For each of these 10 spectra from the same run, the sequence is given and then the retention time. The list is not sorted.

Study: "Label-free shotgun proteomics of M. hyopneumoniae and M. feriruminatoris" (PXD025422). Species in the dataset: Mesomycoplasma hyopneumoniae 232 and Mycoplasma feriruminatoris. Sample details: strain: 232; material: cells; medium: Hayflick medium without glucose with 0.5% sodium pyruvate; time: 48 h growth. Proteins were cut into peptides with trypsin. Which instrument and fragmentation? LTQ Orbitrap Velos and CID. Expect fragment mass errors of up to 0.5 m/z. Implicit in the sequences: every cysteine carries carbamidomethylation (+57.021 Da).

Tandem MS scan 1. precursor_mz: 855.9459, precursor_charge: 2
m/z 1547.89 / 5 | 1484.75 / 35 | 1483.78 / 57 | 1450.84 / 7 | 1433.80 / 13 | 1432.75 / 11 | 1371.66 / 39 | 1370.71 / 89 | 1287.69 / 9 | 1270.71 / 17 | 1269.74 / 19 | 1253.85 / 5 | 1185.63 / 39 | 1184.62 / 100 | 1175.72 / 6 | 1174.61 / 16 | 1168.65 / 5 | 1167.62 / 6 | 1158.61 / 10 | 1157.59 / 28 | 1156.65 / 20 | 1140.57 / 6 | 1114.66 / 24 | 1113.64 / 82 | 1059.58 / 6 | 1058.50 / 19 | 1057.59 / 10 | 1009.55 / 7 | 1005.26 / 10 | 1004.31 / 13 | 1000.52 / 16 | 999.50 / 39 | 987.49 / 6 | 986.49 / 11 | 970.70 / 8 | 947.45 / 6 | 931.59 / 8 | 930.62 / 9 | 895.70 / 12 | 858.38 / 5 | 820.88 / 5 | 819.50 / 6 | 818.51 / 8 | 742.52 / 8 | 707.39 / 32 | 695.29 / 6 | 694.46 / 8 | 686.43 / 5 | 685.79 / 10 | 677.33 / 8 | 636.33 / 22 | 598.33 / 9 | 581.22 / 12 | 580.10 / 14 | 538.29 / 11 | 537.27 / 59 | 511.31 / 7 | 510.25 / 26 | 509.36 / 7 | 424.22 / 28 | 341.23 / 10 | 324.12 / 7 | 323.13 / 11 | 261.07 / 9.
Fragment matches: 261.07 -> y2 +NK | 424.22 -> y3 +Y | 537.27 -> y4 +L | 636.33 -> y5 +V | 707.39 -> y6 +A | 999.50 -> y8 +YE | 1113.64 -> y9 +N | 1184.62 -> y10 +A | 1370.71 -> y11 +W | 685.79 -> y11 2+ | 1483.78 -> y12 +I | 742.52 -> y12 2+ | 341.23 -> b3 +QVI | 598.33 -> b5 +WA | 1174.61 -> b10 | 1287.69 -> b11 +L | 1450.84 -> b12 +Y | 818.51 -> y7-H2O | 1167.62 -> y10-NH3 | 323.13 -> b3-H2O | 509.36 -> b4-H2O | 510.25 -> b4-NH3 | 694.46 -> b6-H2O | 858.38 -> b7-NH3 | 986.49 -> b8-H2O | 1057.59 -> b9-H2O | 1058.50 -> b9-NH3 | 1156.65 -> b10-H2O | 1157.59 -> b10-NH3 | 1269.74 -> b11-H2O | 1432.75 -> b12-H2O | 1433.80 -> b12-NH3 | 1547.89 -> b13-NH3 | 511.31 -> b4-NH3 iso1 | 538.29 -> y4 iso1 | 1000.52 -> y8 iso1 | 1059.58 -> b9-NH3 iso1 | 1114.66 -> y9 iso1 | 1158.61 -> b10-NH3 iso1 | 1168.65 -> y10-NH3 iso1 | 1175.72 -> b10 iso1 | 1185.63 -> y10 iso1 | 1270.71 -> b11-H2O iso1 | 1371.66 -> y11 iso1 | 1484.75 -> y12 iso1
Candidate: QVIWANYEAVLYNK (0.99)
Elution time: 91.6 minutes

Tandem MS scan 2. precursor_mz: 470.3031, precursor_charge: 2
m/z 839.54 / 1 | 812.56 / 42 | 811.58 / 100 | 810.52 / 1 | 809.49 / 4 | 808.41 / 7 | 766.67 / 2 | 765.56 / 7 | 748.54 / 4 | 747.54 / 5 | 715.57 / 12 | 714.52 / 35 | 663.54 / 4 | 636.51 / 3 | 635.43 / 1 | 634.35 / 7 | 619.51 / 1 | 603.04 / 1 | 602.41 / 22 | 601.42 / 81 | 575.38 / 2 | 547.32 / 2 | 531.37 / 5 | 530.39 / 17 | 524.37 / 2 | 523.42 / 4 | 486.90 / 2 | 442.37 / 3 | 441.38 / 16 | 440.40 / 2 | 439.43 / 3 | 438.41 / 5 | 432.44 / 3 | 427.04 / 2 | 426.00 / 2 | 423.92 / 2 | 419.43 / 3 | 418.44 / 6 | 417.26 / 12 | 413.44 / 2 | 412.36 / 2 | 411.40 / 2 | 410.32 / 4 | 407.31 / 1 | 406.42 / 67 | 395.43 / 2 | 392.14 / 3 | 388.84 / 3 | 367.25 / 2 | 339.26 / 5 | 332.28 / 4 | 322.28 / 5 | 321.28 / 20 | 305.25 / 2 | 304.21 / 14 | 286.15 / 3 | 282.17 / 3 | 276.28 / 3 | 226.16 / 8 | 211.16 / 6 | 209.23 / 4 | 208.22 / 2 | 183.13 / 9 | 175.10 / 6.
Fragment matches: 175.10 -> y1 +R | 304.21 -> y2 +E | 417.26 -> y3 +L | 530.39 -> y4 +L | 601.42 -> y5 +A | 714.52 -> y6 +I | 811.58 -> y7 +P | 406.42 -> y7 2+ | 226.16 -> b2 +KP | 339.26 -> b3 +I | 410.32 -> b4 +A | 523.42 -> b5 +L | 636.51 -> b6 +L | 765.56 -> b7 +E | 286.15 -> y2-H2O | 208.22 -> b2-H2O | 209.23 -> b2-NH3 | 321.28 -> b3-H2O | 619.51 -> b6-NH3 | 747.54 -> b7-H2O | 524.37 -> b5 iso1 | 531.37 -> y4 iso1 | 602.41 -> y5 iso1 | 715.57 -> y6 iso1 | 766.67 -> b7 iso1 | 812.56 -> y7 iso1
Candidate: KPIALLER (0.99)
Elution time: 44.7 minutes

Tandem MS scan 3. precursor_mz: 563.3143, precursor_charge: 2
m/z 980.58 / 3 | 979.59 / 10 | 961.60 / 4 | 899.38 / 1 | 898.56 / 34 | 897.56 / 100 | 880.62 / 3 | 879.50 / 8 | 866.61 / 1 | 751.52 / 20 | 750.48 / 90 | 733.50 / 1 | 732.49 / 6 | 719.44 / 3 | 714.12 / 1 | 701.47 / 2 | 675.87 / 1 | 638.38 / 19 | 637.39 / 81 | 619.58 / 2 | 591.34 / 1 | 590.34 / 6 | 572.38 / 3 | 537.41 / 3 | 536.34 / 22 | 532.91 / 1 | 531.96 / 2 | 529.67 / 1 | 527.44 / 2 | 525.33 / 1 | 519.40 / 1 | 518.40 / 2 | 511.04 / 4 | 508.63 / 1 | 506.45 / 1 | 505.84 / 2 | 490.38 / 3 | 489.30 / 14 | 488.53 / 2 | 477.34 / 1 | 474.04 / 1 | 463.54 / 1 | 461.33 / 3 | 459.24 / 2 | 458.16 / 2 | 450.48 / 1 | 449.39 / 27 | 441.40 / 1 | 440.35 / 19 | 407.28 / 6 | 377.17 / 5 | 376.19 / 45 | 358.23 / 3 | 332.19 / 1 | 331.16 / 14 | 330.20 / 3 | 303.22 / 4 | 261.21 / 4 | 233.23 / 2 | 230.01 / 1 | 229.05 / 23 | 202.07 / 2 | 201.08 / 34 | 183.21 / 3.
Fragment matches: 407.28 -> y3 +FLK | 536.34 -> y4 +E | 637.39 -> y5 +T | 750.48 -> y6 +L | 897.56 -> y7 +F | 449.39 -> y7 2+ | 229.05 -> b2 +DL | 376.19 -> b3 +F | 489.30 -> b4 +L | 590.34 -> b5 +T | 719.44 -> b6 +E | 979.59 -> b8 +FL | 518.40 -> y4-H2O | 732.49 -> y6-H2O | 879.50 -> y7-H2O | 440.35 -> y7-H2O 2+ | 358.23 -> b3-H2O | 572.38 -> b5-H2O | 701.47 -> b6-H2O | 961.60 -> b8-H2O | 201.08 -> a2 | 461.33 -> a4 | 377.17 -> b3 iso1 | 490.38 -> b4 iso1 | 537.41 -> y4 iso1 | 591.34 -> b5 iso1 | 638.38 -> y5 iso1 | 751.52 -> y6 iso1 | 880.62 -> y7-H2O iso1 | 898.56 -> y7 iso1 | 980.58 -> b8 iso1
Candidate: DLFLTEFLK (0.99)
Elution time: 108.2 minutes

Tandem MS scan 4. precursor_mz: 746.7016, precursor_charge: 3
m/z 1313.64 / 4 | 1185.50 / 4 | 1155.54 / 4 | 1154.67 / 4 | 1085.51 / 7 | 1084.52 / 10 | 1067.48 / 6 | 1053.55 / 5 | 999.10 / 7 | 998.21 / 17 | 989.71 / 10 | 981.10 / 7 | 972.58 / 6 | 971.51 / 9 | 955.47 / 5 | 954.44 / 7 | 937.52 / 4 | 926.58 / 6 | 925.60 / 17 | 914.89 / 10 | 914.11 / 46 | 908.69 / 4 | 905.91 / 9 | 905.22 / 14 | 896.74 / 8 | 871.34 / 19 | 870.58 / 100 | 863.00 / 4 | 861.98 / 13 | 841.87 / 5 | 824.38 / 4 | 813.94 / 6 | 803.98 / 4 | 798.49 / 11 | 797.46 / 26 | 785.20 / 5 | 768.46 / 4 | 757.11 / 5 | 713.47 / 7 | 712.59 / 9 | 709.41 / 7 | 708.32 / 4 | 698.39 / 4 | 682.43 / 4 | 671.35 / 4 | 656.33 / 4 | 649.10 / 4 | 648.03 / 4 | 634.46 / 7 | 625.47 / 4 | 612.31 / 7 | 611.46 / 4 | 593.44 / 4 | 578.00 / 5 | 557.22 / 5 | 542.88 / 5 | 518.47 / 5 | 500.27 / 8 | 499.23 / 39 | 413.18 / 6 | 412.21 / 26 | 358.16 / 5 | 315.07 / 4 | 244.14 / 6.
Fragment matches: 244.14 -> y2 +PK | 412.21 -> y4 +PA | 499.23 -> y5 +S | 612.31 -> y6 +L | 797.46 -> y8 +AN | 925.60 -> y9 +Q | 1053.55 -> y10 +Q | 1154.67 -> y11 +T | 578.00 -> y11 2+ | 634.46 -> y12 2+ +L | 905.91 -> y16 2+ | 358.16 -> b3 +NQD | 557.22 -> b5 +AQ | 671.35 -> b6 +N | 785.20 -> b7 +N | 971.51 -> b8 +W | 1084.52 -> b9 +L | 1185.50 -> b10 +T | 593.44 -> b10 2+ | 1313.64 -> b11 +Q | 813.94 -> b14 2+ +QAN | 870.58 -> b15 2+ +L | 914.11 -> b16 2+ +S | 998.21 -> b18 2+ +PA | 708.32 -> y7-H2O | 709.41 -> y7-NH3 | 1067.48 -> b9-NH3 | 712.59 -> b12-H2O 2+ | 413.18 -> y4 iso1 | 500.27 -> y5 iso1 | 798.49 -> y8 iso1 | 926.58 -> y9 iso1 | 972.58 -> b8 iso1 | 1085.51 -> b9 iso1
Candidate: NQDAQNNWLTQQANLSPAPK (0.99)
Elution time: 69.7 minutes

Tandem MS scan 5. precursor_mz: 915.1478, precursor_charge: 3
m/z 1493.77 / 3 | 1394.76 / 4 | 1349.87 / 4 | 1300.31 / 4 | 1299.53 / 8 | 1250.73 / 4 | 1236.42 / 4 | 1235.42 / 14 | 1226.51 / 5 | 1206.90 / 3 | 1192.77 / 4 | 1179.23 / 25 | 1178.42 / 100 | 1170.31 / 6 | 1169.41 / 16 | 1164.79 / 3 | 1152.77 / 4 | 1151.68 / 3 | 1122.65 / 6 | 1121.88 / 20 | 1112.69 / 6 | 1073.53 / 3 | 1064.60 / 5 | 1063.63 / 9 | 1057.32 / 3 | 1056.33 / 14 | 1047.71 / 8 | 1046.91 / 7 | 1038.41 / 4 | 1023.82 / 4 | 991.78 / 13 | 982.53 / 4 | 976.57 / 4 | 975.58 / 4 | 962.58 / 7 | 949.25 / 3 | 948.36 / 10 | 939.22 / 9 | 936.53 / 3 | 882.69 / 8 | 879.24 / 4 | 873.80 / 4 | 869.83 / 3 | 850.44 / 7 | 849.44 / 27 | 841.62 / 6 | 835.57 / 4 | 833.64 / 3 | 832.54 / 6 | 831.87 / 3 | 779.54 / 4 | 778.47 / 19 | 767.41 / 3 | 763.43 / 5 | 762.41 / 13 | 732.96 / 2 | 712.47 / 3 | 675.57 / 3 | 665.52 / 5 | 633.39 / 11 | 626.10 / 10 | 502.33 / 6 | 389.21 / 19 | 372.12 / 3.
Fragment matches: 389.21 -> y3 +NQK | 502.33 -> y4 +L | 633.39 -> y5 +M | 762.41 -> y6 +E | 849.44 -> y7 +S | 962.58 -> y8 +L | 1063.63 -> y9 +T | 1394.76 -> y12 +DSE | 1493.77 -> y13 +V | 665.52 -> b6 | 778.47 -> b7 +I | 835.57 -> b8 +G | 936.53 -> b9 +T | 1151.68 -> b11 +SQ | 1250.73 -> b12 +V | 626.10 -> b12 2+ | 1349.87 -> b13 +V | 675.57 -> b13 2+ | 732.96 -> b14 2+ +D | 948.36 -> b18 2+ | 991.78 -> b19 2+ +S | 1056.33 -> b20 2+ +E | 1121.88 -> b21 2+ +M | 1178.42 -> b22 2+ +L | 1235.42 -> b23 2+ +N | 1299.53 -> b24 2+ +Q | 939.22 -> b18-H2O 2+ | 1169.41 -> b22-H2O 2+ | 763.43 -> y6 iso1 | 779.54 -> b7 iso1 | 850.44 -> y7 iso1 | 1064.60 -> y9 iso1
Candidate: RGQPILIGTSQVVDSETLSEMLNQK (0.99)
Elution time: 91.7 minutes

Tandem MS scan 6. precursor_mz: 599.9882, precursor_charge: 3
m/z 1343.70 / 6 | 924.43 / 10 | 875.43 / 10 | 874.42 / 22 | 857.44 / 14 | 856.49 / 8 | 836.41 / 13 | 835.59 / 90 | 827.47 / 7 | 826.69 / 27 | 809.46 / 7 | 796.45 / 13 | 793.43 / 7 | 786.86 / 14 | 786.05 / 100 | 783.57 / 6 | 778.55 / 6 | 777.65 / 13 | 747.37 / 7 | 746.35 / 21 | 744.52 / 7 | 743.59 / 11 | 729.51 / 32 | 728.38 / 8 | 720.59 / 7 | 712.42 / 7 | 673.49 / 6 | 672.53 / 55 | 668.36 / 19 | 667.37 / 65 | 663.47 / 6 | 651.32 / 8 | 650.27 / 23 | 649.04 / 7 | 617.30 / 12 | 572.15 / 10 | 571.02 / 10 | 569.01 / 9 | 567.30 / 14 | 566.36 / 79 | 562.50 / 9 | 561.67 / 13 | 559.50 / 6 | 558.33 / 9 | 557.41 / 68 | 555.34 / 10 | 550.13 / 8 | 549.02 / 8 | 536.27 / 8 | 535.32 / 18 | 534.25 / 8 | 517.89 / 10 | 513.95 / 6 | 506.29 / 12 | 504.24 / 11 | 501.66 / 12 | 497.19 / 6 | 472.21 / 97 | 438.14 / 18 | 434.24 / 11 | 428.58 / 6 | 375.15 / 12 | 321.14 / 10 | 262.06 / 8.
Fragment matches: 262.06 -> y2 +DK | 375.15 -> y3 +I | 504.24 -> y4 +E | 617.30 -> y5 +L | 746.35 -> y6 +E | 874.42 -> y7 +Q | 501.66 -> y8 2+ +K | 566.36 -> y9 2+ +E | 1343.70 -> y11 +PD | 672.53 -> y11 2+ | 729.51 -> y12 2+ +N | 786.05 -> y13 2+ +I | 835.59 -> y14 2+ +V | 667.37 -> b6 | 796.45 -> b7 +E | 924.43 -> b8 +K | 712.42 -> b12 2+ | 728.38 -> y6-H2O | 856.49 -> y7-H2O | 857.44 -> y7-NH3 | 663.47 -> y11-H2O 2+ | 534.25 -> b5-H2O | 535.32 -> b5-NH3 | 650.27 -> b6-NH3 | 517.89 -> b9-H2O 2+ | 438.14 -> y7 2+ or b4-NH3 | 557.41 -> y14 3+ or y9-H2O 2+ | 826.69 -> b14 2+ or y14-H2O 2+ | 536.27 -> b5-NH3 iso1 | 651.32 -> b6-NH3 iso1 | 668.36 -> b6 iso1 | 747.37 -> y6 iso1 | 875.43 -> y7 iso1
Candidate: KVINPDEKQELEIDK (0.90)
Elution time: 41.6 minutes

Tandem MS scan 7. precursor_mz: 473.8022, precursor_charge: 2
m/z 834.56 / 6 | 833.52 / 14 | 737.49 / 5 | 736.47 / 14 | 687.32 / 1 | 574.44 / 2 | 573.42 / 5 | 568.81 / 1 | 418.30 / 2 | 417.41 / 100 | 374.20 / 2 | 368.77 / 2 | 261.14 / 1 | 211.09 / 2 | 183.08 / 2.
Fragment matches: 573.42 -> y5 | 736.47 -> y6 +Y | 833.52 -> y7 +P | 417.41 -> y7 2+ | 374.20 -> b3 +IPY | 737.49 -> y6 iso1 | 834.56 -> y7 iso1
Candidate: IPYISLLK (0.99)
Elution time: 83.3 minutes

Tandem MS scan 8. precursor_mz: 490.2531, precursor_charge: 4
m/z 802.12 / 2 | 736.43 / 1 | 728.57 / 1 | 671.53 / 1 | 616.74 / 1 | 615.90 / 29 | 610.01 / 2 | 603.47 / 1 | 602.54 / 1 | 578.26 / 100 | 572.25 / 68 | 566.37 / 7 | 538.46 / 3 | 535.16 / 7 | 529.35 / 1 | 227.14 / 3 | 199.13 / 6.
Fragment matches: 538.46 -> y9 2+ | 535.16 -> y13 3+ | 578.26 -> y14 3+ +E | 615.90 -> y15 3+ +I | 227.14 -> b2 +LI | 572.25 -> y14-H2O 3+ | 199.13 -> a2
Candidate: LIEFNHETKDEEIVNK (0.99)
Elution time: 49.7 minutes

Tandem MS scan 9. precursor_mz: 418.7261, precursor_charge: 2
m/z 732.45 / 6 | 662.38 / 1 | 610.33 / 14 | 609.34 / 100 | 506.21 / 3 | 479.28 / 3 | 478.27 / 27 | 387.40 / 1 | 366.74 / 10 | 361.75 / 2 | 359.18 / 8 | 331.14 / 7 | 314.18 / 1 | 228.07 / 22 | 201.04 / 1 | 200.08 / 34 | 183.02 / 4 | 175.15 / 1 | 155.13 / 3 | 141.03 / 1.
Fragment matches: 175.15 -> y1 +R | 478.27 -> y4 +FGV | 609.34 -> y5 +M | 228.07 -> b2 +NI | 359.18 -> b3 +M | 506.21 -> b4 +F | 662.38 -> b6 +GV | 314.18 -> y3-NH3 | 200.08 -> a2 | 479.28 -> y4 iso1 | 610.33 -> y5 iso1
Candidate: NIMFGVR (0.99)
Elution time: 61.8 minutes

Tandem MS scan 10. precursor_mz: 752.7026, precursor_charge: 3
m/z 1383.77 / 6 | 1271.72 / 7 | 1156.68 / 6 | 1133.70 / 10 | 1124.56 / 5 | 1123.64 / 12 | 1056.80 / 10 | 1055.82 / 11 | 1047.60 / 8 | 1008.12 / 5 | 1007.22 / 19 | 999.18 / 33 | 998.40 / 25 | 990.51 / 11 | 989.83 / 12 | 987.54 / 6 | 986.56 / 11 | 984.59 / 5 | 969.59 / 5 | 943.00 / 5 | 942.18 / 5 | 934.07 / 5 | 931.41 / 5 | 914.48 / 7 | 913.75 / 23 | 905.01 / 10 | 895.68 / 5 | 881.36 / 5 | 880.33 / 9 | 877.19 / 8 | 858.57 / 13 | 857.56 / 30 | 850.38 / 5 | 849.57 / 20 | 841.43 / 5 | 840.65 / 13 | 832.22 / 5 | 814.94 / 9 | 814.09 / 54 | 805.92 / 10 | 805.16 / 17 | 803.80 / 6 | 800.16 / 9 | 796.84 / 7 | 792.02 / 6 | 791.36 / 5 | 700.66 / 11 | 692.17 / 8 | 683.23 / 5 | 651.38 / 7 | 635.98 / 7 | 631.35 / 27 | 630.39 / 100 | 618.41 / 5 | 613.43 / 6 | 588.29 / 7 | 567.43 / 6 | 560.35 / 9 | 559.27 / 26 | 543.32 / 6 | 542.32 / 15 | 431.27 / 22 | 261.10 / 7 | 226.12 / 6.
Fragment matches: 261.10 -> y2 +NK | 431.27 -> y4 +GL | 559.27 -> y5 +Q | 630.39 -> y6 +A | 857.56 -> y8 +NL | 986.56 -> y9 +E | 1133.70 -> y10 +F | 567.43 -> y10 2+ | 877.19 -> y15 2+ | 1007.22 -> y17 2+ +PY | 651.38 -> b5 | 1123.64 -> b9 | 635.98 -> b10 2+ +F | 700.66 -> b11 2+ +E | 814.09 -> b13 2+ +NL | 849.57 -> b14 2+ +A | 913.75 -> b15 2+ +Q | 942.18 -> b16 2+ +G | 1055.82 -> b18 2+ +LN | 542.32 -> y5-NH3 | 613.43 -> y6-NH3 | 969.59 -> y9-NH3 | 226.12 -> b2-H2O | 805.16 -> b13-H2O 2+ | 840.65 -> b14-H2O 2+ | 543.32 -> y5-NH3 iso1 | 560.35 -> y5 iso1 | 631.35 -> y6 iso1 | 858.57 -> y8 iso1 | 987.54 -> y9 iso1 | 1124.56 -> b9 iso1
Candidate: DKPYFTNQEFENLAQGLNK (0.99)
Elution time: 85.8 minutes